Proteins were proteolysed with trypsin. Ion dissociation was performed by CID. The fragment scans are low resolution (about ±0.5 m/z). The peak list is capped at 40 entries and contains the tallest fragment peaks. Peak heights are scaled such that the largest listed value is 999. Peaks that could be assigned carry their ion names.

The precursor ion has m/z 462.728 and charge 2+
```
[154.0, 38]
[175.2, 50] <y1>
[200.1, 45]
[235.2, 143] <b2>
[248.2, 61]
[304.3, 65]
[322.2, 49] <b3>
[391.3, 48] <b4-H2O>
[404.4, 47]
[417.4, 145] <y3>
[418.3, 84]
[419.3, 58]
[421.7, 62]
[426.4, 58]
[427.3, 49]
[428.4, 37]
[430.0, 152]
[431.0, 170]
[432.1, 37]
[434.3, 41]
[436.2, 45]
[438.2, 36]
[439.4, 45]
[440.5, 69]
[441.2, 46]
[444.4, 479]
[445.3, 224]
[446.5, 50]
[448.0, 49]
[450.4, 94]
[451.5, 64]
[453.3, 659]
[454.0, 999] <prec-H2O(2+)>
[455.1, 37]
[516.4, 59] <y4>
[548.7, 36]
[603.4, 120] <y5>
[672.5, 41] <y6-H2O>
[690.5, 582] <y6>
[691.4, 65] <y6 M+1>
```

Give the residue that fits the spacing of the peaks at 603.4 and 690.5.
Between the peaks lies a gap of 87.1, matching serine (S), for which the residue mass is 87.0.

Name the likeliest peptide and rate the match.
1) SM(ox)SSVLER | very high, 99%

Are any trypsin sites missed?
No, none.

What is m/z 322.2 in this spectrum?
m/z: 322.2 | Ion: b3 | Description: the first 3 residues (SMS), charge 1+